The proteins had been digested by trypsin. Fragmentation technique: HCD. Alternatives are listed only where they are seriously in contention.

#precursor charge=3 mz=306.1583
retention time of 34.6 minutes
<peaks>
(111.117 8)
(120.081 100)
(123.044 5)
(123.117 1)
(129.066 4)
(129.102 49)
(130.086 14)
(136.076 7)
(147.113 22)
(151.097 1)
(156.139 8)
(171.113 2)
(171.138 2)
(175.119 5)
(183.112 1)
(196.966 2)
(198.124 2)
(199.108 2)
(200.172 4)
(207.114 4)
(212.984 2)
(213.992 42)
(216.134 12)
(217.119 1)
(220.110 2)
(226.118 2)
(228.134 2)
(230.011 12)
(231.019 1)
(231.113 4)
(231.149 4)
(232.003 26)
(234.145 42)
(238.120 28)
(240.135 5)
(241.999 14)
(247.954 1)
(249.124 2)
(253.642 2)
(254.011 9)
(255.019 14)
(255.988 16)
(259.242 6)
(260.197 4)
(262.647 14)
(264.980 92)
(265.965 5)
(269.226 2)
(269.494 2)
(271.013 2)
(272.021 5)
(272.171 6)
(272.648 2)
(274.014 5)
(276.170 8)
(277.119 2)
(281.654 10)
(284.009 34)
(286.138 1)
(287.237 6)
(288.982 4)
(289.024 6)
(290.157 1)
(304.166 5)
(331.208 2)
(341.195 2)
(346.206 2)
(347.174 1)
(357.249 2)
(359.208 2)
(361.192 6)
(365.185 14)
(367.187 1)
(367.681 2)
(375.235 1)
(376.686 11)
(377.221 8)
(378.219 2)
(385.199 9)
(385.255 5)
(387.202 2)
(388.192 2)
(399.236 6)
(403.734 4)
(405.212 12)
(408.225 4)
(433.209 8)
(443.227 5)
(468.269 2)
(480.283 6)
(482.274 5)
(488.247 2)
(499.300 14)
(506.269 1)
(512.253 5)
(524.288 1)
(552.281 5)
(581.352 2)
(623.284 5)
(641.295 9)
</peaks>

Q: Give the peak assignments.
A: y1+ at 147.113; y2+ at 234.145; y3+ at 365.185; y4+ at 512.253; y5+ at 641.295; y6++ at 385.199; b2+ at 276.170; b3+ at 405.212; b4+ at 552.281; y1-H2O+ at 129.102; y1-NH3+ at 130.086; y2-H2O+ at 216.134; y2-NH3+ at 217.119; y3-H2O+ at 347.174; y5-H2O+ at 623.284; y6-NH3++ at 376.686; b3-H2O+ at 387.202; a3+ at 377.221; a4+ at 524.288; imm. F at 120.081

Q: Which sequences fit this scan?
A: FKEFMSK (high)

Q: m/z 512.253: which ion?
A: m/z 512.253 corresponds to y4+, i.e. the last 4 residues (FMSK), charge 1+.

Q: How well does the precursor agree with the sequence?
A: The deviation from the calculated m/z of 306.1581 is +0.7 ppm.